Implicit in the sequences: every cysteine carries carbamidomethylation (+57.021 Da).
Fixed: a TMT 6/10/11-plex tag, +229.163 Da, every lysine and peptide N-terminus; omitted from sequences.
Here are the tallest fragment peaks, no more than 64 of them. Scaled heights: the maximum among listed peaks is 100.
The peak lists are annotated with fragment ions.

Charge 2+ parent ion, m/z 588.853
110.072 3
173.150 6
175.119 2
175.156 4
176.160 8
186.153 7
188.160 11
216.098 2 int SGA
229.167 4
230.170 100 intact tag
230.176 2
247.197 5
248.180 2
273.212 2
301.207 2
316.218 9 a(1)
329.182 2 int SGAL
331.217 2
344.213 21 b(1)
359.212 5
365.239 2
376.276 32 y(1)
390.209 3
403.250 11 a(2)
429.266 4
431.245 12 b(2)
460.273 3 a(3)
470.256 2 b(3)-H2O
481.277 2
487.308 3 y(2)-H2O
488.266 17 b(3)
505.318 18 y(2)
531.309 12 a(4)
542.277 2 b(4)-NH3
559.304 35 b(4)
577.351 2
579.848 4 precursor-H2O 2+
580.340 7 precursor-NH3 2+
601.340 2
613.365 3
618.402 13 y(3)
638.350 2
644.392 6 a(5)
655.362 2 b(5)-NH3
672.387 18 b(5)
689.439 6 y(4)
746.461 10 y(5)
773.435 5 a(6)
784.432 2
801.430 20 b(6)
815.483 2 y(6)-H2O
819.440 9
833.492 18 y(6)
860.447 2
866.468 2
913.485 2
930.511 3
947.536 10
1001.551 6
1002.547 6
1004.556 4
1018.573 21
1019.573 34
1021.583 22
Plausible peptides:
  NSGALEK | high, 99%
Chemical formula: C45[13C]8H91N11[15N]2O16 | Theoretical neutral mass: 1175.6916 Da | Bond coverage: 6 of 6 | Species: Homo sapiens | Precursor neutral mass: 1175.691 Da

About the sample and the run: Source species: Homo sapiens. Sample conditions: run type: fraction series; material: cells; fraction: 3. The peptides come from proteins digested with trypsin. MS instrument: Q Exactive HF | fragmentation: HCD.